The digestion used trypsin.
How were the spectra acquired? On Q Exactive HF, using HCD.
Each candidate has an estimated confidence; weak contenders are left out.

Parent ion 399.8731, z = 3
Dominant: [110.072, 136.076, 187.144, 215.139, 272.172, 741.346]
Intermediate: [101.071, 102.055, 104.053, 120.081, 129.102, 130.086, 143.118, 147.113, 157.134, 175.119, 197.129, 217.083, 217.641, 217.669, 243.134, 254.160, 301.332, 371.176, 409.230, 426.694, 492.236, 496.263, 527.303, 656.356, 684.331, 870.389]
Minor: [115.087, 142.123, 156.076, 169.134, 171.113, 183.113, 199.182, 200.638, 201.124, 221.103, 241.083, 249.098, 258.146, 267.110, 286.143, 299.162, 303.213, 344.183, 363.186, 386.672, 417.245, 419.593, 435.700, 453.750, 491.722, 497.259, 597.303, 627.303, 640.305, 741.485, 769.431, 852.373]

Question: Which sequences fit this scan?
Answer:
- TLLEGGMSHPR: confident

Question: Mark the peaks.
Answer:
102.055 → imm(E)
104.053 → imm(M)
110.072 → imm(H)
175.119 → y1
187.144 → a2
197.129 → b2-H2O
215.139 → b2
243.134 → LE internal
254.160 → y2-H2O
272.172 → y2
371.176 → y7 2+
409.230 → y3
426.694 → y8-H2O 2+
435.700 → y8 2+
492.236 → y9 2+
496.263 → y4
627.303 → y5
684.331 → y6
741.346 → y7
852.373 → y8-H2O
870.389 → y8

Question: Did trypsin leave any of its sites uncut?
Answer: No site was missed.

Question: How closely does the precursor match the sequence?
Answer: The m/z calculates to 399.8730, so the error is +0.2 ppm.